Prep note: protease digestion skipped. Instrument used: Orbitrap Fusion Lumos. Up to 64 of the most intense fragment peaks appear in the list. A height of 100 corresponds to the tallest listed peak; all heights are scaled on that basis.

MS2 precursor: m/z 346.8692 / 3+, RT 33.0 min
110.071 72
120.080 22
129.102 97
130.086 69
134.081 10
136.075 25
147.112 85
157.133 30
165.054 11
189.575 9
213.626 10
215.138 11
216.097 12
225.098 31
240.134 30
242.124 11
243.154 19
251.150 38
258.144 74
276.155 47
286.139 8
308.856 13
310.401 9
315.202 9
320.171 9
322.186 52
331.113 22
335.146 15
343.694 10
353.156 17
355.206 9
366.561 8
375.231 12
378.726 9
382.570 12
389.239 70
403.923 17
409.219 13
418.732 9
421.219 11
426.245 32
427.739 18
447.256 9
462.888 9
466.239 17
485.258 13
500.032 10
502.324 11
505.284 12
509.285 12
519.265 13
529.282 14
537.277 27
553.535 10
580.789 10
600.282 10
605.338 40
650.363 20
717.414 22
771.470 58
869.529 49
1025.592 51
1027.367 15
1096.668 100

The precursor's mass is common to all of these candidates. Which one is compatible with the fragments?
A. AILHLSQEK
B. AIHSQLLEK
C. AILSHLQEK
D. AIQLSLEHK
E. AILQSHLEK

Candidate B. Tally of matched b and y ions: 3 for A, 10 for B, 3 for C, 2 for D and 5 for E.

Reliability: very strong
Annotation: 110.071 -> imm(H) | 129.102 -> y1-H2O | 130.086 -> y1-NH3 | 147.112 -> y1 | 157.133 -> a2 | 243.154 -> y4-NH3++ | 258.144 -> y2-H2O | 276.155 -> y2 | 322.186 -> b3 | 335.146 -> int. HSQ-H2O | 353.156 -> int. HSQ | 389.239 -> y3 | 409.219 -> b4 | 418.732 -> y7-H2O++ | 427.739 -> y7++ | 466.239 -> int. IHSQ | 502.324 -> y4 | 509.285 -> a5 | 519.265 -> b5-H2O | 537.277 -> b5 | 650.363 -> b6 | 717.414 -> y6